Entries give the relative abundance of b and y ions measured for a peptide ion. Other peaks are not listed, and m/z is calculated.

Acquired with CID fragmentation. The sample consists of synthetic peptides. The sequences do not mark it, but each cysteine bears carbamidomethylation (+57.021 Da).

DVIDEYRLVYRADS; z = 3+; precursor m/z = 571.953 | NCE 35
```
215.1026	7 b2
221.0768	1 y2
292.1139	1 y3
306.1428	1 y5++
328.1867	2 b3
355.6770	1 y6++
412.2191	1 y7++
443.2137	1 b4
446.2140	3 b7++
448.2150	1 y4
490.2696	2 y8++
502.7560	2 b8++
552.2902	5 b9++
572.2562	1 b5
611.2784	10 y5
633.8219	1 b10++
636.3226	3 y10++
693.8361	32 y11++
710.3468	2 y6
711.8724	1 b11++
735.3196	1 b6
747.3910	1 b12++
750.3781	100 y12++
804.9045	5 b13++
823.4308	2 y7
891.4207	1 b7
1004.5048	2 b8
1103.5731	1 b9
```

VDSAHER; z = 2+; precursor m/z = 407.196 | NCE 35
```
175.1190	7 y1
215.1026	22 b2
256.6324	3 y4++
300.1484	100 y5++
302.1347	5 b3
304.1616	11 y2
320.1403	1 b6++
357.6619	43 y6++
373.1718	2 b4
441.2205	24 y3
510.2307	6 b5
512.2576	12 y4
599.2896	58 y5
639.2733	6 b6
714.3165	16 y6
```

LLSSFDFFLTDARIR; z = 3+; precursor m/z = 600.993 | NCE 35
```
175.1190	1 y1
227.1754	6 b2
258.1743	1 y4++
288.2030	1 y2
314.2074	1 b3
366.2116	1 y6++
401.2395	1 b4
422.7536	1 y7++
444.3041	1 y3
496.2878	1 y8++
515.3412	1 y4
548.3079	1 b5
569.8220	2 y9++
627.3355	3 y10++
630.3682	1 y5
663.3348	1 b6
700.8697	4 y11++
731.4158	1 y6
744.3857	6 y12++
787.9017	100 y13++
810.4033	1 b7
844.4437	5 y14++
844.4999	5 y7
957.4716	1 b8
1070.5557	1 b9
1286.6304	1 b11
1400.7321	1 y11
```

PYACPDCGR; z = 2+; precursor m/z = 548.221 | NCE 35
```
175.1190	1 y1
232.1404	3 y2
254.1026	1 y4++
261.1234	33 b2
302.6290	1 y5++
332.1605	23 b3
382.6443	4 y6++
392.1711	30 y3
418.1629	1 y7++
492.1911	38 b4
499.6946	7 y8++
507.1980	5 y4
589.2439	1 b5
604.2508	86 y5
704.2708	19 b6
764.2814	45 y6
835.3185	100 y7
864.3015	1 b7
921.3229	1 b8
998.3818	12 y8
```

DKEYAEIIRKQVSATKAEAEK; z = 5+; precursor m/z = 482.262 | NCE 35
```
138.5813	1 y2++
147.1128	5 y1
174.0999	1 y3++
187.0895	4 b3++
238.6212	1 y4++
244.1292	5 b2
259.4765	1 y7+++
274.1397	2 y5++
276.1554	2 y2
283.1555	1 y8+++
304.1397	3 b5++
312.1662	3 y9+++
338.1872	3 y6++
345.1890	3 y10+++
347.1925	7 y3
368.6610	3 b6++
373.1718	6 b3
373.5329	6 b9+++
388.7111	7 y7++
416.2312	7 b10+++
424.2296	12 y8++
430.5735	6 y12+++
476.2351	2 y4
481.7451	1 b8++
482.6072	1 y13+++
517.2798	14 y10++
520.3019	2 y14+++
520.9509	100 b13+++
536.2351	14 b4
547.2722	16 y5
559.7957	12 b9++
578.3124	5 b15+++
581.3091	10 y11++
601.0108	96 y16+++
607.2722	20 b5
623.8431	14 b10++
624.6898	26 y17+++
644.6898	2 b17+++
645.3566	7 y12++
675.3672	4 y6
687.7040	4 b18+++
711.3831	2 b19+++
723.4072	1 y13++
736.3148	17 b6
737.4066	10 b12++
754.3973	2 b20+++
776.4149	4 y7
816.4412	2 b14++
836.4912	1 y15++
847.4520	1 y8
849.3989	3 b7
866.9650	2 b15++
931.0125	1 b16++
934.4840	2 y9
936.5311	1 y17++
962.4829	1 b8
966.5311	1 b17++
1033.5524	1 y10
1082.5841	1 y19++
1118.5841	1 b9
1146.6316	1 y20++
1161.6110	1 y11
```

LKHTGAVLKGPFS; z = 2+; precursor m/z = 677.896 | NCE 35
```
242.1863	7 b2
253.1183	2 y2
350.1711	5 y3
354.2136	1 b7++
374.2236	1 y7++
379.2452	5 b3
407.1925	14 y4
438.2529	2 y9++
480.2929	9 b4
503.3138	2 b10++
535.2875	22 y5
537.3143	4 b5
551.8402	5 b11++
557.3062	100 y11++
608.3515	9 b6
621.3537	16 y12++
625.3744	62 b12++
648.3715	24 y6
707.4199	19 b7
747.4399	13 y7
818.4771	9 y8
820.5040	21 b8
875.4985	38 y9
948.5989	23 b9
976.5462	40 y10
1005.6204	6 b10
1102.6731	1 b11
1113.6051	29 y11
1241.7001	1 y12
1249.7416	1 b12
```